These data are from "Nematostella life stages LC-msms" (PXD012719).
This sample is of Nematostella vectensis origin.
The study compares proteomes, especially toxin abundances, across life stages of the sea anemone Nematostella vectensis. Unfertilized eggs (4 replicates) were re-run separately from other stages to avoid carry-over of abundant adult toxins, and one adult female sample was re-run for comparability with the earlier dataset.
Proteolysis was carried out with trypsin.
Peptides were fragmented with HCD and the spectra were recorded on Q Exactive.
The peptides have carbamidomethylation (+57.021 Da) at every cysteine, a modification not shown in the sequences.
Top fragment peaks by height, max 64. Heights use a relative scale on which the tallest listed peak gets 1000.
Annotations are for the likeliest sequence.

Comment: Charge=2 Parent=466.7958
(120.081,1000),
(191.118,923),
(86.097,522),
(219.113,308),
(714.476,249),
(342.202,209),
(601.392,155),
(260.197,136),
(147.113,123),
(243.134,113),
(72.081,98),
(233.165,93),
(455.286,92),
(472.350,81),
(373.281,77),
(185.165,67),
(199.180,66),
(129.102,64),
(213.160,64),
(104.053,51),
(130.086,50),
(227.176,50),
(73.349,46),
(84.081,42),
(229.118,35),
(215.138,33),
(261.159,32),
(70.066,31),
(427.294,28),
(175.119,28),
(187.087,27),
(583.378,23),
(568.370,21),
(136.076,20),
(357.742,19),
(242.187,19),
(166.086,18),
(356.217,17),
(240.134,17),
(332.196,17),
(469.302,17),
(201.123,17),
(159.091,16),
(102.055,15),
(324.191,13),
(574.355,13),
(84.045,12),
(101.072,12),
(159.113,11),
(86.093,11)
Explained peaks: [(72.081, "Imm-V"), (84.045, "Imm-E-H2O"), (84.081, "Imm-K-NH3"), (86.097, "Imm-L/I"), (102.055, "Imm-E"), (120.081, "Imm-F"), (129.102, "y1-H2O"), (130.086, "y1-NH3"), (147.113, "y1"), (185.165, "internal VL-CO"), (191.118, "a2"), (199.180, "internal LL-CO"), (201.123, "internal EV-CO"), (213.160, "internal VL"), (215.138, "internal LE-CO"), (219.113, "b2"), (227.176, "internal LL"), (229.118, "internal EV"), (233.165, "internal FL-CO"), (242.187, "y2-H2O"), (243.134, "internal LE"), (260.197, "y2"), (261.159, "internal FL"), (324.191, "internal LEV-H2O"), (332.196, "b3"), (342.202, "internal LEV"), (357.742, "y6^2"), (373.281, "y3"), (455.286, "internal LEVL"), (472.350, "y4"), (583.378, "y5-H2O"), (601.392, "y5"), (714.476, "y6")]
Suggested sequence: AFLEVLLK (high, 99%)
PTMs: none | Elemental formula: C46H77N9O11 | Calculated mass: 931.5743 Da | Explained intensity: 93% | Bonds covered: 6 of 7 | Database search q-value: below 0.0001 | Species: Nematostella vectensis | Precursor neutral mass: 931.577 Da